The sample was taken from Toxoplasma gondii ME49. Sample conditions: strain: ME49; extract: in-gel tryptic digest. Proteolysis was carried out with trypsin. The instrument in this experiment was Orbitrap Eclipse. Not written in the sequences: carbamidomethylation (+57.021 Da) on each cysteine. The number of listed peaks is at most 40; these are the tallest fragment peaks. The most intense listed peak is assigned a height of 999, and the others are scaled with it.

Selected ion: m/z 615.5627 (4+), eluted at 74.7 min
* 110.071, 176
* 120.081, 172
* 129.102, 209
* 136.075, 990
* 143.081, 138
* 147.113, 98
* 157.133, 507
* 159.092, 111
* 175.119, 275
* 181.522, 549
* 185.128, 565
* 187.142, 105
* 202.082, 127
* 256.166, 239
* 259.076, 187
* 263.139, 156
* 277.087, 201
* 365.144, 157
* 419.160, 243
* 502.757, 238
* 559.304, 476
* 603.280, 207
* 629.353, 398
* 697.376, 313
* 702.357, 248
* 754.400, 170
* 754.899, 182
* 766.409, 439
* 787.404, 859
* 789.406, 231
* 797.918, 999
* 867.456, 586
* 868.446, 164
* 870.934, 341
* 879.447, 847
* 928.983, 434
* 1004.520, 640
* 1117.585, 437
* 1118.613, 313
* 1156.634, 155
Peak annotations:
* 110.07 = immonium H
* 120.08 = immonium F
* 136.08 = immonium Y
* 143.08 = internal AA
* 157.13 = a2
* 175.12 = y1
* 185.13 = b2
* 202.08 = internal SN
* 256.17 = b3
* 259.08 = internal EM[Oxidation]-H2O
* 263.14 = internal VY
* 277.09 = internal EM[Oxidation]
* 365.14 = internal YSN
* 419.16 = internal AAEM[Oxidation]
* 502.76 = y8^2
* 559.30 = y9^2
* 603.28 = b6
* 629.35 = y5
* 697.38 = y11^2
* 702.36 = b7
* 754.40 = y12^2
* 754.90 = y12^2 M+1
* 766.41 = y6
* 789.41 = y13-NH3^2
* 797.92 = y13^2
* 867.46 = y7
* 870.93 = y14-NH3^2
* 879.45 = y14^2
* 928.98 = y15^2
* 1004.52 = y8
Call: LAAAEM[Oxidation]VYSNYILHTHGFLHR
Confidence in the match: 0.99
Modified residues: oxidation on M6 | Theoretical neutral mass: 2458.2216 Da | Mass error: +0.0 ppm | Matched intensity: 78% | Cleavages seen: 13 of 20 | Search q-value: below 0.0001 | Protein's organism: Toxoplasma gondii | Order taken from the database: L1-A2, A4-M6, Y11-I12, G17-H20